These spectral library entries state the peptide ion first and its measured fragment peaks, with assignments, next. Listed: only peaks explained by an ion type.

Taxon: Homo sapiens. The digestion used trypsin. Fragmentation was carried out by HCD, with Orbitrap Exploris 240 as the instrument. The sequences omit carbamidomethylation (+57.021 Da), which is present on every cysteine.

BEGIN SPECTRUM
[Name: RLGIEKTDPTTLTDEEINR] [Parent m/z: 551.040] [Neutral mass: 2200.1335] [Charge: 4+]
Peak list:
102.055 = 64 "imm(E)"
171.112 = 31 "LG internal"
175.119 = 70 "y1"
181.097 = 26 "PT-18 internal"
187.143 = 24 "TL-28 internal"
199.107 = 30 "PT internal"
215.138 = 27 "TL internal"
217.081 = 31 "TD internal"
272.134 = 23 "y2-17"
289.161 = 53 "y2"
402.245 = 97 "y3"
440.295 = 32 "b4"
457.260 = 61 "b8^2"
531.288 = 100 "y4"
547.304 = 46 "b10-18^2"
556.305 = 23 "b10^2"
569.336 = 44 "b5"
597.824 = 44 "b11-18^2"
606.834 = 37 "b11^2"
642.315 = 23 "y5-18"
660.328 = 98 "y5"
775.357 = 77 "y6"
876.398 = 77 "y7"
913.507 = 54 "b8"
END SPECTRUM
Assignment confidence: 99%

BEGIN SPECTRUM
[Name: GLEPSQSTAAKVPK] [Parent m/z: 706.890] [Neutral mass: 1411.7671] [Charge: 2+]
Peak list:
101.071 = 9 "imm(Q)"
102.055 = 18 "imm(E)"
129.102 = 43 "y1-18"
130.086 = 8 "y1-17"
143.118 = 64 "a2"
147.113 = 20 "y1"
171.112 = 59 "b2"
226.155 = 17 "y2-18"
244.165 = 100 "y2"
295.140 = 11 "PSQ-18 internal"
300.155 = 8 "b3"
313.148 = 12 "PSQ internal"
343.232 = 11 "y3"
508.790 = 11 "y10^2"
548.306 = 12 "y11-18^2"
557.317 = 93 "y11^2"
612.827 = 13 "y12-18^2"
714.448 = 9 "y7"
801.482 = 17 "y8"
929.534 = 11 "y9"
1113.618 = 44 "y11"
END SPECTRUM
Assignment confidence: 99%

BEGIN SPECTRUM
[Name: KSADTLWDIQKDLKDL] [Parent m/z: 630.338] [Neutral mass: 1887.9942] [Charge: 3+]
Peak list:
101.071 = 20 "imm(Q)"
132.102 = 26 "y1"
159.091 = 100 "imm(W)"
199.107 = 18 "b2-17"
229.117 = 24 "y2-18"
242.185 = 22 "LK internal"
247.128 = 46 "y2"
302.112 = 22 "WD internal"
357.213 = 24 "y3-18"
375.150 = 23 "SADT internal"
375.222 = 31 "y3"
402.197 = 25 "b4"
488.306 = 19 "y4"
503.244 = 17 "b5"
598.315 = 22 "b6-18"
603.333 = 15 "y5"
616.327 = 60 "b6"
701.351 = 25 "b12^2"
731.429 = 40 "y6"
841.473 = 26 "y7-18"
842.466 = 27 "y7-17"
859.485 = 18 "y7"
917.433 = 64 "b8"
1087.597 = 18 "y9"
1273.664 = 20 "y10"
END SPECTRUM
Assignment confidence: 99%